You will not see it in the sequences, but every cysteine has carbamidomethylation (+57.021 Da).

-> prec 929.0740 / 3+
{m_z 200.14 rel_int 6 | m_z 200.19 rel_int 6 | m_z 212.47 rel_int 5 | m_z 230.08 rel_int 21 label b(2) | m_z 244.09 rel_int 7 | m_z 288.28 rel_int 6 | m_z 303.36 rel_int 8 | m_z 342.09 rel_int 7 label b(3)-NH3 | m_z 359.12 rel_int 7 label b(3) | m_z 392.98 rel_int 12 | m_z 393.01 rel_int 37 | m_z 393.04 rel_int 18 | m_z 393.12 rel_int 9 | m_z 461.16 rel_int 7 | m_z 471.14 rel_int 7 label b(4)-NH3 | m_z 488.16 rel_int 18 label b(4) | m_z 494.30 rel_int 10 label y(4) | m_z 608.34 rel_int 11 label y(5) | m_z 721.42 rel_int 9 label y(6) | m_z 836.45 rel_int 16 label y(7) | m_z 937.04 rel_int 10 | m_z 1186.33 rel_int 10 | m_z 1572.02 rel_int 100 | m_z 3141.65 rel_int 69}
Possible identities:
1. DNEEVFDSNINDADNEQDLNSFIK (probable)
PTMs: none
Theoretical neutral mass: 2784.1998 Da
Error: +0.1 ppm
Bond coverage: 7 of 23
Protein match: Protein kinase domain-containing protein (A0A3Q0KMT4)
Precursor neutral mass: 2784.200 Da
Residues the ladder does not order: D1-N2, V5-Q17, S21-K24

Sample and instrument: Biological source: Schistosoma mansoni. Conditions of this sample: material: esophageal fragment of adult worm; time: adult, 45 days after mouse infection. The digestion used trypsin. Note that the instrument was Q Exactive HF.